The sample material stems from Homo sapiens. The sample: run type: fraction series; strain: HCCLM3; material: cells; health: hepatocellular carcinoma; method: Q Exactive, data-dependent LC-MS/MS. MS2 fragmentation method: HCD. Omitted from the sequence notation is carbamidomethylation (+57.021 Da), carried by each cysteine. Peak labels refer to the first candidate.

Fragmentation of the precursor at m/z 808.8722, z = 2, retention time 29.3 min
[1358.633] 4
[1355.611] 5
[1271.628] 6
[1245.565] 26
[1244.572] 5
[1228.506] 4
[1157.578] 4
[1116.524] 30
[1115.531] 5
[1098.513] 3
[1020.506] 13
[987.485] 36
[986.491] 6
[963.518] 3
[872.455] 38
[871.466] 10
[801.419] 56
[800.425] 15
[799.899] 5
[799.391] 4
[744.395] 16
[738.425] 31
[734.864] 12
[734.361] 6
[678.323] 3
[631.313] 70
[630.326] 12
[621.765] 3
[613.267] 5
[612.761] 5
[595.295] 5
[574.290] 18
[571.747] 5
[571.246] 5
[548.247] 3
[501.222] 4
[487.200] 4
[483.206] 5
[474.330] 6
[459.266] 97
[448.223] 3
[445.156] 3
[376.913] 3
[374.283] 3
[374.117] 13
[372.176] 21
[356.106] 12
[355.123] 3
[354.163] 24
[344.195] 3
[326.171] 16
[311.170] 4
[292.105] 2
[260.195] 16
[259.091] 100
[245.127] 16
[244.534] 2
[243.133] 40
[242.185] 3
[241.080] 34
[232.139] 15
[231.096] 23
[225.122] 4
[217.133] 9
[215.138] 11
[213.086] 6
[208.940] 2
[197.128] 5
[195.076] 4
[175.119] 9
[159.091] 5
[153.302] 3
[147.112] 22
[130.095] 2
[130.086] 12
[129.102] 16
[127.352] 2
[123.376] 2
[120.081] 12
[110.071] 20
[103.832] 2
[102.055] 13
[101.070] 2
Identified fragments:
102.055: a1
175.119: y1
215.138: EI-CO internal
225.122: EI-H2O internal
231.096: a2
232.139: y2
241.080: b2-H2O
243.133: EI internal
259.091: b2
354.163: b3-H2O
356.106: EED-H2O internal
372.176: b3
374.117: EED internal
445.156: EEDA internal
459.266: y5
483.206: b4-H2O
487.200: IEED internal
501.222: b4
574.290: y6
631.313: y7
744.395: y8
801.419: y9
872.455: y10
987.485: y11
1098.513: y12-H2O
1116.524: y12
1245.565: y13
Suggested sequence: EEIEEDAGLGN[Deamidated]GGLGR (firm, 99%)
Modifications: deamidation on N11; Share of listed intensity explained: 65%; Observed mass: 1615.730 Da; Order not fixed by the main ion series: G12-L14
Likely co-fragmented peptide: FPVNHGASSEDTLLK/2 at m/z 807.91, with y1 147.112, b2 245.127, y2 260.195, b3 344.195, y4 474.330, b5 595.295, y11 1157.578, b13 1355.611